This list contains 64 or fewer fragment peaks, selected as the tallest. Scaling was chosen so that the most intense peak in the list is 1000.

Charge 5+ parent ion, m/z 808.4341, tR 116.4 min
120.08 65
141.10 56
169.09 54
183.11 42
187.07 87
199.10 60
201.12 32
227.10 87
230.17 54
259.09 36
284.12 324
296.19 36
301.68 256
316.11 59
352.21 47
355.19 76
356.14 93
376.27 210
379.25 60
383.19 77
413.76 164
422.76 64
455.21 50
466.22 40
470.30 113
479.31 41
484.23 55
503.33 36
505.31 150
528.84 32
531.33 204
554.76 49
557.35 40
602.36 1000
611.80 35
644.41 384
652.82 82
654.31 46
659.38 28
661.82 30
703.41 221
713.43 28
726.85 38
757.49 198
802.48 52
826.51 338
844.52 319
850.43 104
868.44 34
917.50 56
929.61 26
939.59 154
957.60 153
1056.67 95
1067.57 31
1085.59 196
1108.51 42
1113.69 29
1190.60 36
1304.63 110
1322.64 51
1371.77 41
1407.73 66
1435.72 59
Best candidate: (tmt)-TSLILSLVGEEFPEEVPARAEEITIPADVTPEK(tmt)
Chance of being right: 90%
Other contenders: none close
Modified residues: a TMT 6/10/11-plex tag on the N-terminus and a TMT 6/10/11-plex tag on K33 | Formula: C176[13C]8H299N39[15N]2O59 | Calculated monoisotopic mass: 4037.1866 Da | Precursor error: -13.0 ppm | Bonds covered: 15 of 32 | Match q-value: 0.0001 | Source protein: Mitochondrial Rho GTPase 2 (Rhot2, Q8JZN7) | Taxon: Mus musculus | Neutral mass: 4037.134 Da | Order taken from the database: T1-L3, F12-I25, P26-A27
What each peak is: y3 602.36, b4 644.41, b6-H2O 826.51, int PAD 284.12, b6 844.52, y3 2+ 301.68, y4 703.41, y1 376.27, b3 531.33, b5 757.49, y8 1085.59, b7-H2O 939.59, b7 957.60, y2 505.31, b8 1056.67, int PEE 356.14, int GE 187.07, int PE 227.10, int PADV 383.19, Imm-F 120.08, int TP 199.10, int GEE 316.11, int PA-CO 141.10, y6 917.50, int PADVT 484.23, intact tag 230.17, int PA 169.09, y5 802.48, int PEEV 455.21, y4 2+ 352.21, int PARAEE 654.31, int SL-H2O 183.11, b11 1371.77, a3 503.33, int EE 259.09, int SL 201.12, y8-H2O 1067.57, b9 1113.69, a7 929.61

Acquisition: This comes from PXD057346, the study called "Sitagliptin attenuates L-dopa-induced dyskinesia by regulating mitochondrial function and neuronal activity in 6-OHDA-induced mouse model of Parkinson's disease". Source organism: Mus musculus. Sample conditions: run type: fraction series; material: striatum; mixed conditions: vehicle + L-dopa and sitagliptin + L-dopa; fraction: fraction 01. The proteins underwent trypsin digestion. Precursors were fragmented using HCD; instrument: Orbitrap Exploris 240.